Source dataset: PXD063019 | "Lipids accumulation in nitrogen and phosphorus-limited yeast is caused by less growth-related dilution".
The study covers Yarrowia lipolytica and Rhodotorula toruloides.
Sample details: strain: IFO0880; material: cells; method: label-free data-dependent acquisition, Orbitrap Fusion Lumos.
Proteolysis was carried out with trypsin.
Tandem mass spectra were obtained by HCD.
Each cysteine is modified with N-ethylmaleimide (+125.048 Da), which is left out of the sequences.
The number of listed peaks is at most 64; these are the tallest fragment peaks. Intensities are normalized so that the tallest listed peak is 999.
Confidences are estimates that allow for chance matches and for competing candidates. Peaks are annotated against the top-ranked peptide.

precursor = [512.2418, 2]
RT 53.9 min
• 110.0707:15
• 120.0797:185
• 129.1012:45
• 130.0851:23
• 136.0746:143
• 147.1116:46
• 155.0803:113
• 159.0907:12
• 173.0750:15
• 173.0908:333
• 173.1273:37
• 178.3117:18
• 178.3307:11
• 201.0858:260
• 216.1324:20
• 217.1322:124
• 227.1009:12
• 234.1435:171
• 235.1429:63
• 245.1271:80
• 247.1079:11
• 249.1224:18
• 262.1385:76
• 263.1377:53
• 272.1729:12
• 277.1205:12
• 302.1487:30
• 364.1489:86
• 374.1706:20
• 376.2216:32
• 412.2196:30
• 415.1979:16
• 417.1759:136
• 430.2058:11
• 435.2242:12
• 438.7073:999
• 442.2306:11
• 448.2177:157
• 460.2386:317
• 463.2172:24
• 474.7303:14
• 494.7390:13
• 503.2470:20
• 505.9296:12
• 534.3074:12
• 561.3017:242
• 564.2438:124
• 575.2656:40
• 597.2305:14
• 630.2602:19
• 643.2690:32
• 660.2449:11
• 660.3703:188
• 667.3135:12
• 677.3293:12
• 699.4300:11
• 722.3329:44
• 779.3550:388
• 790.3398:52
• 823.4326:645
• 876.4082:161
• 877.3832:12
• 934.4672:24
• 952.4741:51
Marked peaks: {"y_1 +K": 147.1116, "y_2 +S": 234.1435, "y_4 +PE": 460.2386, "y_5 +D": 575.2656, "y_6 +F": 722.3329, "y_7 +G": 779.3550, "y_8 +P": 876.4082, "y_8++": 438.7073, "b_2 +FP": 245.1271, "b_3 +G": 302.1487, "b_5 +FD": 564.2438, "b_7 +PE": 790.3398, "y_1-H2O": 129.1012, "y_1-NH3": 130.0851, "y_2-H2O": 216.1324, "y_4-H2O": 442.2306, "a_2": 217.1322, "internal PG": 155.0803, "internal PE": 227.1009, "internal PGFD": 417.1759, "internal PGFDPE": 643.2690, "immonium F": 120.0797}
Candidate: FPGFDPESK
ID confidence: secure
Other possibilities: none
Molecular formula: C48H66N10O15
Calculated mass: 1022.4709 Da
Error: -1.8 ppm
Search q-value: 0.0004
Neutral mass: 1022.469 Da
Residues whose order the peaks leave open: P6-E7
Looks chimeric with: AEYVLWDK (2+, m/z 512.26): b_2 201.0858, y_2 262.1385, b_3 364.1489, y_3 448.2177, b_4 463.2172, y_4 561.3017, y_5 660.3703, y_6 823.4326, y_7 952.4741